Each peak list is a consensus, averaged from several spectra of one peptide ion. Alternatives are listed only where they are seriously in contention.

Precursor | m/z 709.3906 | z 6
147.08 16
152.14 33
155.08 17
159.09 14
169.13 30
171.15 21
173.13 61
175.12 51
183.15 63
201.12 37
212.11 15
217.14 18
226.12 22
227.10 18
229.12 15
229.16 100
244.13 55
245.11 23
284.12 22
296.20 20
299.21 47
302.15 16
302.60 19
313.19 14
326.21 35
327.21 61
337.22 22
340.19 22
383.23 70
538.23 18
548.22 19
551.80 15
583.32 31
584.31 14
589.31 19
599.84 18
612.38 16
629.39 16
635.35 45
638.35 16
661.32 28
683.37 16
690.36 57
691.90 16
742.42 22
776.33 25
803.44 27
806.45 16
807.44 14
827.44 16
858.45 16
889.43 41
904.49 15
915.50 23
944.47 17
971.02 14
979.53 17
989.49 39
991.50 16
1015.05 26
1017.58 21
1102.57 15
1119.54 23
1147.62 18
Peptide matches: {"DQLHPVPAMLLGALNLTPIEVAQAFQTIASGGNRAPLSALR": "90%"}
Molecular formula: C189H312N54O55S; Theoretical neutral mass: 4250.2998 Da; Bonds covered: 13 of 40; Source protein: Penicillin-binding protein 1B (mrcB, P02919); Protein positions: 601-641; Organism: Escherichia coli
Assigned peaks:
y1 175.12
PIE internal 340.19
b10(2+) 551.80
PAMLLG internal 583.32
y12(2+) 599.84
y13(2+) 635.35
PIEVAQ internal 638.35
y14-NH3(2+) 683.37
b6 690.36
y14(2+) 691.90
y15(2+) 742.42
y16(2+) 806.45
b8 858.45
y18(2+) 915.50
y19-NH3(2+) 971.02
y19(2+) 979.53
b9 989.49
y20(2+) 1015.05
b10 1102.57
b22(2+) 1147.62

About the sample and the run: Species of origin: Escherichia coli. MS/MS fragmentation: HCD.